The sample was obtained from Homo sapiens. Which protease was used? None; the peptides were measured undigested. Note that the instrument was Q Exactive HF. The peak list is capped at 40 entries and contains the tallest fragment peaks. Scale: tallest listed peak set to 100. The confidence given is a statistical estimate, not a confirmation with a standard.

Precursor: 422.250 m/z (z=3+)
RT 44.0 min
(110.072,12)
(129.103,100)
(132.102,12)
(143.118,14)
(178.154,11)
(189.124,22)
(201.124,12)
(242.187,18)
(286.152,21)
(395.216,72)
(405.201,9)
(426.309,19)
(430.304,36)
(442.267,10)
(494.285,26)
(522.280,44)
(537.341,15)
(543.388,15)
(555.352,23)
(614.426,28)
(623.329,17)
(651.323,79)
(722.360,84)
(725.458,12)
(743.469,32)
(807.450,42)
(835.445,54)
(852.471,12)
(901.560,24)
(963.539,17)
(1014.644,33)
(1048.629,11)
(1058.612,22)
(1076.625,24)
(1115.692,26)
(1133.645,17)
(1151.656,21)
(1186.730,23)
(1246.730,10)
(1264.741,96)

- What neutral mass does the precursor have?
  1263.728 Da, where the mass equals 3 times (m/z − 1.00728).

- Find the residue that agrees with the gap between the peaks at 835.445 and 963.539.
  The difference is 128.094, which corresponds to lysine (K), residue mass 128.095.

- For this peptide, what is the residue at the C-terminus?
  Leucine or isoleucine (L/I)

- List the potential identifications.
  {"REHVEAIKIGL": "99%"}

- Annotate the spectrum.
  1264.741 -> parent, 722.360 -> b6, 651.323 -> b5, 395.216 -> a3, 835.445 -> b7, 522.280 -> b4, 807.450 -> a7, 430.304 -> y4, 743.469 -> y7, 614.426 -> y6, 494.285 -> a4, 1076.625 -> b9, 1058.612 -> b9-H2O, 189.124 -> y2, 286.152 -> b2, 426.309 -> int. AIKI, 242.187 -> int. IK, 1133.645 -> b10, 963.539 -> b8, 623.329 -> a5, 543.388 -> y5, 132.102 -> y1, 725.458 -> y7-H2O, 110.072 -> Imm-H, 1048.629 -> a9, 442.267 -> int. EAIK, 405.201 -> b3-H2O

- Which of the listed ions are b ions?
  b2, b4, b5, b6, b7, b8, b9 and b10.

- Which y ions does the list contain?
  y1, y2, y4, y5, y6 and y7.

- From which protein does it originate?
  Outer kinetochore KNL1 complex subunit ZWINT (ZWINT, O95229), residues 104 to 114.

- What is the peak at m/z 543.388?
  m/z 543.388: y5, the last 5 residues (IKIGL), charge 1+.